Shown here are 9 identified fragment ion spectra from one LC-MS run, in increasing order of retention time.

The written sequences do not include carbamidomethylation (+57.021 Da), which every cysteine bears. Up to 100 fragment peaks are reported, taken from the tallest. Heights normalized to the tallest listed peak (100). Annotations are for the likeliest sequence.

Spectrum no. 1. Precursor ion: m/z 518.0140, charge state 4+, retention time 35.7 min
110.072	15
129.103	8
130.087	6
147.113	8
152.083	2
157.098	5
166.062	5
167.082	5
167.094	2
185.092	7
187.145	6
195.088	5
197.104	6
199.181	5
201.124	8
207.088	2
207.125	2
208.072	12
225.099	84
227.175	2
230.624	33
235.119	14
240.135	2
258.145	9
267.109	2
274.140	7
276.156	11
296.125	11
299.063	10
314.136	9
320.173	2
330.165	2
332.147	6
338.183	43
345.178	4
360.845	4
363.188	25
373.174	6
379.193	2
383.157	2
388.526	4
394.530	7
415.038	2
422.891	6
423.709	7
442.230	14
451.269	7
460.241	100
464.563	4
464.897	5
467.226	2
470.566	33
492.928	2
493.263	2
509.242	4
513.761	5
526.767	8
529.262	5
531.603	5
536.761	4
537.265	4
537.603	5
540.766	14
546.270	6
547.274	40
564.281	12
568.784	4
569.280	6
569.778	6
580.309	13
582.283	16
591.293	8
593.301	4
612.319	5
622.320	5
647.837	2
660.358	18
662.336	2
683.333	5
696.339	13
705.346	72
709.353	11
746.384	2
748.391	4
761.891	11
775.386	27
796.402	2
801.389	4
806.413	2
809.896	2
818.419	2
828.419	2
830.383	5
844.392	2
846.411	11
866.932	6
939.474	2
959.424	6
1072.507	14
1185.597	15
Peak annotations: imm(H) 110.072 | y1-H2O 129.103 | y1-NH3 130.087 | y1 147.113 | int SP-CO 157.098 | int SP-H2O 167.082 | int SP 185.092 | a2 197.104 | int IL-CO 199.181 | int LS 201.124 | b2-H2O 207.088 | int HP-CO 207.125 | b2 225.099 | int IL 227.175 | y4^2 230.624 | int HP 235.119 | y2-H2O 258.145 | int Q[Deamidated]H 267.109 | y5^2 274.140 | y2 276.156 | int PSE-H2O 296.125 | int PSE 314.136 | b3-H2O 320.173 | int TLD 330.165 | b3 338.183 | y3-H2O 345.178 | b9^3 360.845 | y3 363.188 | y7-H2O^2 379.193 | b10^3 394.530 | b7^2 423.709 | y4-H2O 442.230 | b4 451.269 | y4 460.241 | int HTLD 467.226 | b12^3 470.566 | precursor-NH3^4 513.761 | y5-H2O 529.262 | b9^2 540.766 | y5 547.274 | int PHTLD 564.281 | b5 580.309 | b10-H2O^2 582.283 | b10^2 591.293 | y11^2 612.319 | b11^2 647.837 | y6 660.358 | b12-H2O^2 696.339 | b12^2 705.346 | b6 709.353 | b13^2 761.891 | y7 775.386 | b14-H2O^2 796.402 | y14^2 809.896 | a7 818.419 | b7 846.411
Candidate sequences: {"SHILEQ[Deamidated]HPHTLDLSPSEK": "confident"}
Mods: deamidation on Q6
Mass error: +2.1 ppm
Cleavages seen: 15 of 17

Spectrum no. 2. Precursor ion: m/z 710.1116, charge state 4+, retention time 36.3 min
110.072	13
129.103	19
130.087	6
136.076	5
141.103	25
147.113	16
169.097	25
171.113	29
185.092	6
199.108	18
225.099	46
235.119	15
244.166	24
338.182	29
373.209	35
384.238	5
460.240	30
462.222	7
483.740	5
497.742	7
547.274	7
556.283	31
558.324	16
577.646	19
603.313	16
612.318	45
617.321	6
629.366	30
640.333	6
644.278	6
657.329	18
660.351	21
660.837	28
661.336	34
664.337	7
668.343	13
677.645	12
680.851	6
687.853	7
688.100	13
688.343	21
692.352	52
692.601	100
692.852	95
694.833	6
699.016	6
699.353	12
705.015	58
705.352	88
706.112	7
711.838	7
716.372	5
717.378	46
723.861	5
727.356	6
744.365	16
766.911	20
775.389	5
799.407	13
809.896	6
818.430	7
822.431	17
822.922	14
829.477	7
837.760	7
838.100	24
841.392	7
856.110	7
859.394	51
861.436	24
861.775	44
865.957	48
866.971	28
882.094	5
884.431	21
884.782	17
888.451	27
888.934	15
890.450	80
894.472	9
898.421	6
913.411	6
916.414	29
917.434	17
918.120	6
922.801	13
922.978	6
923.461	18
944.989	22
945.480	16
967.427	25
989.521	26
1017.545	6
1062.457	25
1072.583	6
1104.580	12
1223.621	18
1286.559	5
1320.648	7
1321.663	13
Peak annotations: imm(H) 110.072 | y1-H2O 129.103 | y1-NH3 130.087 | a2 141.103 | y1 147.113 | b2 169.097 | int SHI 338.182 | y4 460.240 | b10^2 497.742 | y5 547.274 | y11-H2O^2 603.313 | y11^2 612.318 | y6 660.351 | y12^2 680.851 | b19^3 688.343 | y25^4 692.352 | y25^4 13C 692.601 | y25^4 13C2 692.852 | y7 775.389 | y21^3 799.407 | y22^3 837.760 | y23^3 861.436 | y23^3 13C 861.775 | y8 888.451 | y24^3 890.450 | y25^3 922.801 | y9 989.521 | y11 1223.621
Candidate sequences: {"APSADTARSHILEQHPHTLDLSPSEK": "confident"}
Mods: none
Mass error: +2.4 ppm
Cleavages seen: 15 of 25

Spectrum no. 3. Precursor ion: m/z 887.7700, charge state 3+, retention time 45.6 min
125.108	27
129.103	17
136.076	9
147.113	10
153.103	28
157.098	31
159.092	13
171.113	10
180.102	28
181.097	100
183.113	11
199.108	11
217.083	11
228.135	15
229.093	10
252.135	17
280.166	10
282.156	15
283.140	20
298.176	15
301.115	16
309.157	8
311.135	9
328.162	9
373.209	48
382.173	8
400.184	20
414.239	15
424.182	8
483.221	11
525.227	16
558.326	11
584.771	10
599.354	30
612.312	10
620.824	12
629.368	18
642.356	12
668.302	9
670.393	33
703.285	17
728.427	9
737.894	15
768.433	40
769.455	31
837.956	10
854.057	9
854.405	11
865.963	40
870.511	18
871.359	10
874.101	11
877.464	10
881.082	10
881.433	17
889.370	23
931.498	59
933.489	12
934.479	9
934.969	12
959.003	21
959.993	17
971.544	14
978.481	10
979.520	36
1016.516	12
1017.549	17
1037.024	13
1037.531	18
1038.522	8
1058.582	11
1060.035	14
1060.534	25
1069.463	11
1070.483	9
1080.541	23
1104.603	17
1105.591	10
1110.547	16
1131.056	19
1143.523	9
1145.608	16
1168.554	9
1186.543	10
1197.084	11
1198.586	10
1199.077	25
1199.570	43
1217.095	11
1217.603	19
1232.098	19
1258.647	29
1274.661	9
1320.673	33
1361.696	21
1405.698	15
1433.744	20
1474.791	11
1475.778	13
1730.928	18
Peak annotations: y1-H2O 129.103 | y1 147.113 | imm(W) 159.092 | a2 171.113 | b2-H2O 181.097 | b2 199.108 | int VAG 228.135 | b3-H2O 252.135 | int PTV-H2O 280.166 | int PTV 298.176 | int GAGD 301.115 | b4-H2O 309.157 | y3 373.209 | b5-H2O 424.182 | b6-H2O 525.227 | y5 558.326 | y6 629.368 | y7 728.427 | y17^2 865.963 | y18^2 959.003 | y19^2 1016.516 | y10 1017.549 | y20^2 1060.035 | y20^2 13C 1060.534 | y11 1104.603 | y21^2 1110.547 | y24^2 1232.098 | y13 1320.673 | y14 1433.744 | y17 1730.928
Candidate sequences: {"[Acetyl]-VGAGDTSDWPTVLSESSTTVAGKPEK": "confident"}
Mods: acetylation on the N-terminus
Mass error: +2.4 ppm
Cleavages seen: 15 of 25

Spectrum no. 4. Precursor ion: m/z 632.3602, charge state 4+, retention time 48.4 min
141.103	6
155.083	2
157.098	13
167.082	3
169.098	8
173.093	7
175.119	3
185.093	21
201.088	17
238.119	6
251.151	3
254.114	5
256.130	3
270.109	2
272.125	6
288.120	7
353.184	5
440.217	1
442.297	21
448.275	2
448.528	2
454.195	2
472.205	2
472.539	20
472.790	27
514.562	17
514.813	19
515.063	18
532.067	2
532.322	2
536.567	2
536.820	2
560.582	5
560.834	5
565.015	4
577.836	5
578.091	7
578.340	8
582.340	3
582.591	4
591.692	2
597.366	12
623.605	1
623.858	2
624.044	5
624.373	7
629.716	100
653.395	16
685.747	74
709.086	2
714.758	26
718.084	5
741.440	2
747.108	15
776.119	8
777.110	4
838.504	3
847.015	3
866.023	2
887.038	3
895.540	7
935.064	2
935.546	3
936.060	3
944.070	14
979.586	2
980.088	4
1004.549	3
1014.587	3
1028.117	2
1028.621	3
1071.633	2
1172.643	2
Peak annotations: int PA-CO 141.103 | int PG 155.083 | int SP-CO 157.098 | int SP-H2O 167.082 | int PA 169.098 | a2 173.093 | y1 175.119 | int SP 185.093 | b2 201.088 | int SPA-H2O 238.119 | int SPS-H2O 254.114 | int SPA 256.130 | b3-H2O 270.109 | int SPS 272.125 | b3 288.120 | int PSPA 353.184 | y7^2 442.297 | b5-H2O 454.195 | b5 472.205 | y21^4 560.582 | y21^4 13C 560.834 | y15^3 565.015 | int PPGLRG 578.340 | y22^4 582.340 | y22^4 13C 582.591 | y16^3 597.366 | y17^3 629.716 | y18^3 653.395 | y19^3 685.747 | y20^3 714.758 | y21^3 747.108 | y22^3 776.119 | y15-NH3^2 838.504 | y15^2 847.015 | y16-NH3^2 887.038 | y16^2 895.540 | y17-H2O^2 935.064 | y17^2 944.070 | y18^2 979.586 | y18^2 13C 980.088 | y19^2 1028.117 | y19^2 13C 1028.621 | y20^2 1071.633
Candidate sequences: {"AESPSPAPPPGLRGTLDLQVIRVR": "probable"}
Mods: none
Mass error: +1.5 ppm
Cleavages seen: 10 of 23

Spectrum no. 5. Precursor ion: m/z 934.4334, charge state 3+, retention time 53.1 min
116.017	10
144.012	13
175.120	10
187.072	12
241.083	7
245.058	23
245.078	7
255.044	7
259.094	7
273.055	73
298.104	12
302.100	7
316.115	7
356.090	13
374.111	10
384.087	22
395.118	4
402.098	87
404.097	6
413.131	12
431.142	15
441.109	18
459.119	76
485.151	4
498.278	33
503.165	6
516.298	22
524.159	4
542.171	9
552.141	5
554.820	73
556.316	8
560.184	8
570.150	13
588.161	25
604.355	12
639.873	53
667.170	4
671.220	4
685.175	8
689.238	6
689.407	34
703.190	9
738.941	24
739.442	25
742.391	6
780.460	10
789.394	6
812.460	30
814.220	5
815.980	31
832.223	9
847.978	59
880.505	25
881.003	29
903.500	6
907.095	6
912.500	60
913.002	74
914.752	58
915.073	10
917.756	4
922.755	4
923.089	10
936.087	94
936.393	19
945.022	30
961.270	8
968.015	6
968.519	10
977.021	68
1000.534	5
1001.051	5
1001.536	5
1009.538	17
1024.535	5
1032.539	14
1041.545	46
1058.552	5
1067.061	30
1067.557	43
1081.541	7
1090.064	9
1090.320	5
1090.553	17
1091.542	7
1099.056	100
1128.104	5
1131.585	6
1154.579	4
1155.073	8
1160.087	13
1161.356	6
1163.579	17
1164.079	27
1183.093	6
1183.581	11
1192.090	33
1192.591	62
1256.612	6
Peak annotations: y1 175.120 | int EEG-H2O 298.104 | int GED 302.100 | int EEG 316.115 | int EGED 431.142 | y8^2 498.278 | int EDEE 503.165 | y4 516.298 | y9^2 554.820 | y10^2 604.355 | y11^2 639.873 | y12^2 689.407 | y13^2 738.941 | y13^2 13C 739.442 | y6 742.391 | y14-CH4SO^2 780.460 | y14^2 812.460 | y15-CH4SO^2 815.980 | y15^2 847.978 | y16-CH4SO^2 880.505 | y16-CH4SO^2 13C 881.003 | y16-H2O^2 903.500 | y16^2 912.500 | y16^2 13C 913.002 | y17-CH4SO^2 945.022 | y17-H2O^2 968.015 | y17-H2O^2 13C 968.519 | y17^2 977.021 | y18-CH4SO^2 1009.538 | y18-H2O^2 1032.539 | y18^2 1041.545 | y19-CH4SO^2 1067.061 | y19-CH4SO^2 13C 1067.557 | y19-NH3^2 1090.553 | y19^2 1099.056 | y20-CH4SO^2 1131.585 | y20-H2O^2 1154.579 | y20-NH3^2 1155.073 | y21-CH4SO^2 1160.087 | y20^2 1163.579 | y20^2 13C 1164.079 | y21-H2O^2 1183.093 | y21-NH3^2 1183.581 | y21^2 1192.090 | y21^2 13C 1192.591 | y22^2 1256.612
Candidate sequences: {"CEEGEDEEEAM[Oxidation]VVAVIPRPEPMLR": "confident"}
Mods: oxidation on M11
Mass error: +2.4 ppm
Cleavages seen: 18 of 23

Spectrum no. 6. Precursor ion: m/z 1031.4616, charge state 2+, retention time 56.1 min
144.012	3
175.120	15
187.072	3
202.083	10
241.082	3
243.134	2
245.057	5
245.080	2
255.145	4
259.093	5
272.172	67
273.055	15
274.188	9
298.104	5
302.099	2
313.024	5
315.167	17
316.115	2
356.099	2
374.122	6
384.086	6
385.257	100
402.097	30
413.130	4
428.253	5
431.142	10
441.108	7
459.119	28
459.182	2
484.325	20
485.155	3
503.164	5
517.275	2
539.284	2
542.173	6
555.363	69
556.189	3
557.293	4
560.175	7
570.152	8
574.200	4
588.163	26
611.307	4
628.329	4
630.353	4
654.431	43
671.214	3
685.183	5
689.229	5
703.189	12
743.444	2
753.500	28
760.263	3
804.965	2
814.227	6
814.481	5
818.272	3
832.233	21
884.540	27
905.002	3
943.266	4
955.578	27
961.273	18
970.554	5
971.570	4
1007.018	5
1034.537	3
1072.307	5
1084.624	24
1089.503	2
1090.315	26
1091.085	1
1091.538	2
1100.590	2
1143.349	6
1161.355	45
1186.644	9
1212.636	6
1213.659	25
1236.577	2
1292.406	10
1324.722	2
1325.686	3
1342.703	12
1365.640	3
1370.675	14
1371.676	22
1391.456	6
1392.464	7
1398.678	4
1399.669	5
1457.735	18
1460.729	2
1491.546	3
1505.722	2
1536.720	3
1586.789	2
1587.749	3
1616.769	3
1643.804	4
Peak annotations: y1 175.120 | int EG 187.072 | int EE-H2O 241.082 | y2-NH3 255.145 | int EE 259.093 | y2 272.172 | int EEG-H2O 298.104 | int GED 302.099 | int EEG 316.115 | int EDE 374.122 | y3 385.257 | int EGED 431.142 | y4 484.325 | int EDEE 503.164 | y5 555.363 | y6 654.431 | y7 753.500 | y8 884.540 | y9 955.578 | y10 1084.624 | y11 1213.659 | y12-NH3 1325.686 | y12 1342.703 | y13 1457.735 | y14 1586.789 | y15 1643.804
Candidate sequences: {"CEEGEDEEEAMVVAVIPR": "confident"}
Mods: only the fixed ones
Mass error: +2.7 ppm
Cleavages seen: 15 of 17

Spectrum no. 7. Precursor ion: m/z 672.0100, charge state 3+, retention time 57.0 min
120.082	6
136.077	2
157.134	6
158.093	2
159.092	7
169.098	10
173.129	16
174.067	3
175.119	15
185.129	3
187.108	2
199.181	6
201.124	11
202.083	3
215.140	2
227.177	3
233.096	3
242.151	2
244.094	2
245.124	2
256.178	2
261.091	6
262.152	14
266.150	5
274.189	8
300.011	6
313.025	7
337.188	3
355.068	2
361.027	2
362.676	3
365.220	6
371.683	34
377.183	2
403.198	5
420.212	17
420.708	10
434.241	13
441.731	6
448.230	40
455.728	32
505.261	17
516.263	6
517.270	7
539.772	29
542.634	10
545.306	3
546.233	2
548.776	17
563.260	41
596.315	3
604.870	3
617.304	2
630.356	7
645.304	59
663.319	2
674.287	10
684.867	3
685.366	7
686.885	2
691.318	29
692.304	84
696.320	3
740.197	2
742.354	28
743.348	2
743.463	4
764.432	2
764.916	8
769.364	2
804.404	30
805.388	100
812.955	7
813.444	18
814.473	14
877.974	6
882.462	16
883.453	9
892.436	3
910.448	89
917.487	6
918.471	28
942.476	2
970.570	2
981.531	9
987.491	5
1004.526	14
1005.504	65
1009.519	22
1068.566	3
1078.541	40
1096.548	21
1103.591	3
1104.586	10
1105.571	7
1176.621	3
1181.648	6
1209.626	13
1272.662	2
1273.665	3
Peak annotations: y1-NH3 158.093 | imm(W) 159.092 | int PA 169.098 | int SL-CO 173.129 | y1 175.119 | int VS 187.108 | int LL-CO 199.181 | int SL 201.124 | int LL 227.177 | int ME-CO 233.096 | y2-NH3 245.124 | b2 256.178 | int ME 261.091 | y2 262.152 | int PPA 266.150 | b6-H2O^2 362.676 | int PPAV 365.220 | b6^2 371.683 | y6^2 403.198 | b7^2 420.212 | y3 448.230 | b8^2 455.728 | b9^2 505.261 | b4 516.263 | b10-H2O^2 539.772 | y4-NH3 546.233 | b10^2 548.776 | y4 563.260 | b11-H2O^2 596.315 | b5 645.304 | y5-H2O 674.287 | y12^2 685.366 | y5 692.304 | b6 742.354 | y6 805.388 | b8-H2O 892.436 | b8 910.448 | y7 918.471 | y8-H2O 987.491 | y8 1005.504 | b9 1009.519 | b10-H2O 1078.541 | b10 1096.548 | b11 1209.626 | y11 1272.662 | y11 13C 1273.665
Candidate sequences: {"VRMEEPPAVSLLQ[Deamidated]DWSR": "confident"}
Mods: deamidation on Q13
Mass error: +4.6 ppm
Cleavages seen: 14 of 16

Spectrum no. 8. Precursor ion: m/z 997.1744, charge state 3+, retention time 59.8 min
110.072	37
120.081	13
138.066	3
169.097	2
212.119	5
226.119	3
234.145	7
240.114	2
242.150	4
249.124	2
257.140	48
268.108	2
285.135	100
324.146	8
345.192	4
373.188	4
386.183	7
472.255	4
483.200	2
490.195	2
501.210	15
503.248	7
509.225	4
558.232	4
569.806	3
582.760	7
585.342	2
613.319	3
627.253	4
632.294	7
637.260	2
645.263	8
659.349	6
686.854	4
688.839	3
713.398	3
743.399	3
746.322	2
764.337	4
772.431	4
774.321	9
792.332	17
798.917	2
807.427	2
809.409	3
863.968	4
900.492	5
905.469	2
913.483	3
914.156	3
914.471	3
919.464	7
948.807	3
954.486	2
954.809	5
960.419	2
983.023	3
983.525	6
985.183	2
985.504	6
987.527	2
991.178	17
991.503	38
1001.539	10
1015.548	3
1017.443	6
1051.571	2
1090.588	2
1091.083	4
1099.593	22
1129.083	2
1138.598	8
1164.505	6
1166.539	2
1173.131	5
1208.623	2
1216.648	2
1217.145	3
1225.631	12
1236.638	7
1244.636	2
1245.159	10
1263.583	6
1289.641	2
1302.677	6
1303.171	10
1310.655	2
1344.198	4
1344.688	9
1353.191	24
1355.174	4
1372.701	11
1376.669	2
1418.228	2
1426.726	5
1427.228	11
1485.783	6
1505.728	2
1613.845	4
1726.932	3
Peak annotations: imm(H) 110.072 | imm(F) 120.081 | int PA 169.097 | int PAG 226.119 | y2 234.145 | int LQ 242.150 | int FT 249.124 | a2 257.140 | b2 285.135 | int FPAG 373.188 | b3 386.183 | int PAGFV 472.255 | b4-H2O 483.200 | b4 501.210 | y5 503.248 | b10^2 509.225 | b5 558.232 | y10^2 569.806 | b11^2 582.760 | int PAGFVL 585.342 | y11^2 613.319 | b6-H2O 627.253 | b12^2 632.294 | b6 645.263 | y6 659.349 | y12^2 686.854 | b13^2 688.839 | y13^2 743.399 | a7 764.337 | y7 772.431 | b7-H2O 774.321 | b7 792.332 | y14-NH3^2 798.917 | y14^2 807.427 | b15^2 809.409 | y15^2 863.968 | y8 900.492 | b9 960.419 | y9-H2O 983.525 | precursor-H2O^3 991.178 | precursor-NH3^3 991.503 | y9 1001.539 | y18^2 1015.548 | b10 1017.443 | y20-H2O^2 1090.588 | y20-NH3^2 1091.083 | y20^2 1099.593 | y10 1138.598 | b11 1164.505 | y21^2 1173.131 | y22^2 1216.648 | y22^2 13C 1217.145 | y11 1225.631 | y23-NH3^2 1236.638 | y23^2 1245.159 | b12 1263.583 | y24^2 1302.677 | y24^2 13C 1303.171 | y25-H2O^2 1344.198 | y25-NH3^2 1344.688 | y25^2 1353.191 | y12 1372.701 | b13 1376.669 | y26^2 1426.726 | y26^2 13C 1427.228 | y13 1485.783 | y14 1613.845 | y15 1726.932
Candidate sequences: {"HFTDGSFPAGFVLQLFSHTQLRGPDSK": "confident"}
Mods: none
Mass error: +4.4 ppm
Cleavages seen: 22 of 26

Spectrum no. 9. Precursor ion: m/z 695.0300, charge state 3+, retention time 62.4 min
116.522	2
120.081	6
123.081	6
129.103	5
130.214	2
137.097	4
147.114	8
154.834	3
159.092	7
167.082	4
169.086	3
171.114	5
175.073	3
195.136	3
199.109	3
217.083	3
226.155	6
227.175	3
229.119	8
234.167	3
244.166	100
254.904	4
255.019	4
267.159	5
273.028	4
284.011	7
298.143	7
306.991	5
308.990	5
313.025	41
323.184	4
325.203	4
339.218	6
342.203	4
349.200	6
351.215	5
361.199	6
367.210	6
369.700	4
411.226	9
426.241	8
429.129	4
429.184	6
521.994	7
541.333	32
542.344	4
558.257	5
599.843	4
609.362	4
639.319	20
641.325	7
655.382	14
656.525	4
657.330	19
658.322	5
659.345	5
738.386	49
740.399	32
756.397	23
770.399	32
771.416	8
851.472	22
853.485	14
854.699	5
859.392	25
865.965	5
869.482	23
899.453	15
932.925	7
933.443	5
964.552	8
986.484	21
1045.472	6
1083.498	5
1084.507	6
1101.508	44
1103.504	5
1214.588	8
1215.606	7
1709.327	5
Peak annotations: y1-H2O 129.103 | y1 147.114 | int SE 217.083 | y2-H2O 226.155 | int LL 227.175 | int LD 229.119 | y2 244.166 | int PAE 298.143 | int EIV 342.203 | int PAEI 411.226 | y5 541.333 | b5 558.257 | int PAEIVV 609.362 | b6-H2O 639.319 | y6 655.382 | b6 657.330 | b7-H2O 738.386 | b7 756.397 | y7 770.399 | b8-H2O 851.472 | b8 869.482 | y8 899.453 | b9-H2O 964.552 | y9 986.484 | y10-H2O 1083.498 | y10-H2O 13C 1084.507 | y10 1101.508 | y11 1214.588
Candidate sequences: {"M[Oxidation]PAEIVVLLDSEDNPSLPK": "confident"}
Mods: oxidation on M1
Mass error: +6.1 ppm
Cleavages seen: 12 of 18

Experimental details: Sample origin: Homo sapiens. Peptides were produced with trypsin as the protease. The experiment used HCD for fragmentation.